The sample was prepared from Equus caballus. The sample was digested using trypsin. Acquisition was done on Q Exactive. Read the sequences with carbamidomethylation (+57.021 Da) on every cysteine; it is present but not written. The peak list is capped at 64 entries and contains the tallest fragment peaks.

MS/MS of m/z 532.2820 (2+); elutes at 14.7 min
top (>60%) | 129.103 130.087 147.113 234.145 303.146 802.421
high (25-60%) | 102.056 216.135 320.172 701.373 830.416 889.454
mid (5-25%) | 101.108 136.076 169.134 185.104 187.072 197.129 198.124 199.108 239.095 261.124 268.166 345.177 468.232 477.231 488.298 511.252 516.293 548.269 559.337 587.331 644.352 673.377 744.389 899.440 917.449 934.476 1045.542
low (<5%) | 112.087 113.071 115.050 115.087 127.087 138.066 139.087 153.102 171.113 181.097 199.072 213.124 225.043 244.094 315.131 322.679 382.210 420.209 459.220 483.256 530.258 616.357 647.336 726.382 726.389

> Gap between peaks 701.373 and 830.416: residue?
Here the gap is 129.043, a match for glutamate (E) with its residue mass of 129.043.

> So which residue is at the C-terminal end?
K (lysine).

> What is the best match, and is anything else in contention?
1. YRPVAGGESK 0.99

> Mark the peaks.
y1 at 147.11, y2 at 234.15, y4 at 420.21, y5 at 477.23, y6 at 548.27, y7 at 647.34, y8 at 744.39, b2 at 320.17, b4 at 516.29, b5 at 587.33, b6 at 644.35, b6 2+ at 322.68, b7 at 701.37, b8 at 830.42, b9 at 917.45, y1-H2O at 129.10, y1-NH3 at 130.09, y2-H2O at 216.14, y3-H2O at 345.18, y6-H2O at 530.26, y8-H2O at 726.38, b2-NH3 at 303.15, b9-H2O at 899.44, a4 at 488.30, a5 at 559.34, a6 at 616.36, a7 at 673.38, a8 at 802.42, a9 at 889.45, int GG at 115.05, int PV-CO at 169.13, int VA at 171.11, int GE at 187.07, int PV at 197.13, int GGE at 244.09, int PVA at 268.17, int AGGE at 315.13, int PVAGG at 382.21, int PVAGGE at 511.25, Imm-K at 101.11, Imm-E at 102.06, Imm-R-NH3 at 112.09, Imm-Y at 136.08

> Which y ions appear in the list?
y1, y2, y4, y5, y6, y7 and y8.